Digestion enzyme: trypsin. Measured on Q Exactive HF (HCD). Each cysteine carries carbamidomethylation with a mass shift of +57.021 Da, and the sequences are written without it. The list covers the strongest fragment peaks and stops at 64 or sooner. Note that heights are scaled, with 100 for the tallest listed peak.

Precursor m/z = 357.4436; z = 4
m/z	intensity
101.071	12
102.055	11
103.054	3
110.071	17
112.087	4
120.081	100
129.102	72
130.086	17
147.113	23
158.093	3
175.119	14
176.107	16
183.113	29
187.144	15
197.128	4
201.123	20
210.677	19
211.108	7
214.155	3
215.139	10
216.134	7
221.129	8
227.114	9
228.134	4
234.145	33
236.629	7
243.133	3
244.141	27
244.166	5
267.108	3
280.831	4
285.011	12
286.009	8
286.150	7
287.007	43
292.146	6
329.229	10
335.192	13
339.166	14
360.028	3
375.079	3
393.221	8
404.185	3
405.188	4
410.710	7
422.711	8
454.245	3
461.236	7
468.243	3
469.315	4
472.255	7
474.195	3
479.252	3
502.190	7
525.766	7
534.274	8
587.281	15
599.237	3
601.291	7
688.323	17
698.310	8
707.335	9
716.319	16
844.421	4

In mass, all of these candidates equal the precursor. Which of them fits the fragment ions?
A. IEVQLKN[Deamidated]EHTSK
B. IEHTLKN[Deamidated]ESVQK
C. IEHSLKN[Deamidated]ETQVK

Answer: A
In terms of matched b and y ions, the counts are 11 for A, 2 for B and 2 for C.

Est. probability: 0.99
Fragment ions: 101.071 imm. Q, 102.055 imm. E, 110.071 imm. H, 129.102 y1-H2O, 130.086 y1-NH3, 147.113 y1, 215.139 a2, 216.134 y2-H2O, 234.145 y2, 236.629 y4 2+, 243.133 b2, 292.146 y5-H2O 2+, 335.192 y3, 422.711 y7 2+, 454.245 y4-H2O, 469.315 int(VQLK), 472.255 y4, 479.252 y8 2+, 534.274 y9-H2O 2+, 601.291 y5, 698.310 y6-H2O, 716.319 y6, 844.421 y7